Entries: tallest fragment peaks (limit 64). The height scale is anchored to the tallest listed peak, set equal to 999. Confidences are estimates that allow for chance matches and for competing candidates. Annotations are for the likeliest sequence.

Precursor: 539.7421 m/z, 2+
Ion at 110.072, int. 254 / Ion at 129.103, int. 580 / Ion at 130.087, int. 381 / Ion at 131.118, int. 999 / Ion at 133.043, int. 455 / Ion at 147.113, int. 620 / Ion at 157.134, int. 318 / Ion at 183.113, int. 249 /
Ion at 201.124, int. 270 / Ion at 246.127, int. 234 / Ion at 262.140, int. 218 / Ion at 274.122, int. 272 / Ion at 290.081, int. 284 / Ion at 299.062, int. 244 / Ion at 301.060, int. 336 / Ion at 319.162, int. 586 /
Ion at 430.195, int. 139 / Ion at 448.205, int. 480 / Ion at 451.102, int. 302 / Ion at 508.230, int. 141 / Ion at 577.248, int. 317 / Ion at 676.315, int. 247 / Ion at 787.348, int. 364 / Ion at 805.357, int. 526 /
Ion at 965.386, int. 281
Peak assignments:
147.113  y1 +K
262.140  y2 +D
319.162  y3 +G
448.205  y4 +E
577.248  y5 +E
676.315  y6 +V
805.357  y7 +E
965.386  y8 +C[Carbamidomethyl]
274.122  b2 +LC[Carbamidomethyl]
129.103  y1-H2O
130.087  y1-NH3
430.195  y4-H2O
787.348  y7-H2O
246.127  a2
290.081  internal C[Carbamidomethyl]E
133.043  C(cam) immonium
Peptide candidates:
#1 LC[Carbamidomethyl]EVEEGDK - 90%
#2 IC[Carbamidomethyl]EVEEGDK - 10%
Modifications: carbamidomethylation on C2 | Monoisotopic mass: 1077.4648 Da | Precursor mass error: +4.5 ppm | Matched intensity: 66% | Cleavages seen: 8 of 8 | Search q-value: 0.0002 | Residues whose order the peaks leave open: none

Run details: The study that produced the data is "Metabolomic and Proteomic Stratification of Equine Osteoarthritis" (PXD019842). Sample organism: Equus caballus. Experimental condition: material: synovial fluid; extract: ProteoMiner depleted. The digestion used trypsin. MS used: Q Exactive.